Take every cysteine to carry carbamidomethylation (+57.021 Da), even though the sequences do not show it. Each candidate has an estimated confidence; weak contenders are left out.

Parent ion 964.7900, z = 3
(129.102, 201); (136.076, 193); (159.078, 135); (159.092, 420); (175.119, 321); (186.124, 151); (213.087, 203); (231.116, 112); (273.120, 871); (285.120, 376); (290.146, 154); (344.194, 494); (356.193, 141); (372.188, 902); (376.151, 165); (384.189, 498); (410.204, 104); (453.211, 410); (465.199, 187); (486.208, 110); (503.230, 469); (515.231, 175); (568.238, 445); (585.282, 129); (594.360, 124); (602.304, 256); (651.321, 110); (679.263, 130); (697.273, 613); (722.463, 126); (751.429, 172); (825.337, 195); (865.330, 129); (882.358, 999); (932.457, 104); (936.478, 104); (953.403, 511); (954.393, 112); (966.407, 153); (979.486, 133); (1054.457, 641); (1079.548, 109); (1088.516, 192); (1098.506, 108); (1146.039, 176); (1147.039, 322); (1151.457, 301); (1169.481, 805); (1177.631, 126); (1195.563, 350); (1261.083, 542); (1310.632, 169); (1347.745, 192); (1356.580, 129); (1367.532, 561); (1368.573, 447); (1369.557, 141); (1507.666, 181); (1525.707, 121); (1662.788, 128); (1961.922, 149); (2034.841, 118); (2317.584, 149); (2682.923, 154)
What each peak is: 175.119: y(1) +R | 290.146: y(2) +D | 453.211: y(3) +Y | 568.238: y(4) +D | 697.273: y(5) +E | 825.337: y(6) +Q | 882.358: y(7) +G | 953.403: y(8) +A | 1054.457: y(9) +T | 1169.481: y(10) +D | 1088.516: y(19)^2 | 1146.039: y(20)^2 +D | 1195.563: y(21)^2 +V | 1261.083: y(22)^2 +M | 1310.632: y(23)^2 +V | 159.078: b(2) +SA | 273.120: b(3) +N | 372.188: b(4) +V | 503.230: b(5) +M | 602.304: b(6) +V | 679.263: y(5)-H2O | 865.330: y(7)-NH3 | 1151.457: y(10)-H2O | 1507.666: y(13)-H2O | 486.208: b(5)-NH3 | 344.194: a(4) | 231.116: int. VM | 594.360: int. PVNLGL | 136.076: imm. Y | 159.092: imm. W
Possible peptides:
1) SANVMVDGK(+42.01)PVNLGLWDTAGQEDYDR - 0.99
Modified residues: acetylation on K9 | Theoretical neutral mass: 2891.3396 Da | Precursor error: +3.0 ppm | Bonds covered: 16 of 25 | Residues the ladder does not order: S1-A2, G8-W16

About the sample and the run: The sample comes from Homo sapiens. For these spectra the fragmentation method was HCD.